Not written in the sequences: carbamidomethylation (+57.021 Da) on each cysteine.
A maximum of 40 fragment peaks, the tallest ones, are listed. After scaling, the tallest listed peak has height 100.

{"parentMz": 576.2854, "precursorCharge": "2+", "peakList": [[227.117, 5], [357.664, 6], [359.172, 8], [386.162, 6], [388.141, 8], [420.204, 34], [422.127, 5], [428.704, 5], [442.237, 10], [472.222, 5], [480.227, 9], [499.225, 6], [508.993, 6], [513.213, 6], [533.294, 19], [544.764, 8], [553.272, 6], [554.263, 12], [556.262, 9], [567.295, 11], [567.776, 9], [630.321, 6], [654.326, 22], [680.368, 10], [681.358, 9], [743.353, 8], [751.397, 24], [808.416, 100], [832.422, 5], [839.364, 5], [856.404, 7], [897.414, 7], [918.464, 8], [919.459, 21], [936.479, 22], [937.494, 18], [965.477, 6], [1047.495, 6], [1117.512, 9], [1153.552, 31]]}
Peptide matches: {"NTQGAFISADK": 0.99}
PTMs: none
Formula: C49H78N14O18
Calculated mass: 1150.5619 Da
Mass error: -4.9 ppm
Bonds covered: 6 of 10
Interpreted peaks: 808.42: y8 | 420.20: y4 | 751.40: y7 | 936.48: y9 | 919.46: y9-17 | 533.29: y5 | 680.37: y6 | 567.78: prec-17^2+ | 918.46: y9-18 | 472.22: b5

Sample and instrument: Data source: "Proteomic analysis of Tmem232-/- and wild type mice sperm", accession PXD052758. The sample was obtained from Mus musculus. The sample: material: sperm from caudal epididymis; time: 8 weeks old; multiplexed genotypes: Tmem232 knockout and wild type. Protein digestion was performed with trypsin. The spectra were recorded on timsTOF Pro. Processing: isotope clusters collapsed and converted to charge 1; other peaks left as measured.